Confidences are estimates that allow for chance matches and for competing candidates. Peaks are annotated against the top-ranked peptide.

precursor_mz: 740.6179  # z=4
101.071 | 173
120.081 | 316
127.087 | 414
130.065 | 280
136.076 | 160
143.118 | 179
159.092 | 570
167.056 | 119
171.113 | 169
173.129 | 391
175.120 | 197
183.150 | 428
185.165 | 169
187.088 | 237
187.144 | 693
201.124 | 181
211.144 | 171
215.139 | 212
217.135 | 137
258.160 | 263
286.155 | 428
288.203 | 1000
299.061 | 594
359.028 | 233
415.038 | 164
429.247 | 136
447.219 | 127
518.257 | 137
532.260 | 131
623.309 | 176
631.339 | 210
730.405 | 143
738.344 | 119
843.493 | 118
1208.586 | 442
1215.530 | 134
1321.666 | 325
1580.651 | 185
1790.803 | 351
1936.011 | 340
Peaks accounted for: y1 +R 175.12 | y2 +I 288.20 | y5 +GYD 623.31 | y6 +N(deam) 738.34 | y10 1215.53 | y13 +YDS 1580.65 | y15 +PI 1790.80 | b2 +TL 215.14 | a2 187.14 | Imm-Q 101.07 | Imm-Y 136.08 | Imm-W 159.09
Sequence: TLQVDVLWLTPIYDSPQHDN(deam)GYDIR
Estimated probability: 90%
Competing matches: none
Modified residues: deamidation on N20
Chemical formula: C134H199N33O43
Theoretical neutral mass: 2958.4400 Da
Precursor error: +0.9 ppm
Matched intensity: 36%
Cleavages seen: 8 of 24
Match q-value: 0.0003
Taxon: Bacillus subtilis
Measured neutral mass: 2958.442 Da

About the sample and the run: The material is from Bacillus subtilis subsp. subtilis str. 168. Sample details: strain: 168. Peptides were generated by digestion with trypsin. MS instrument: Q Exactive.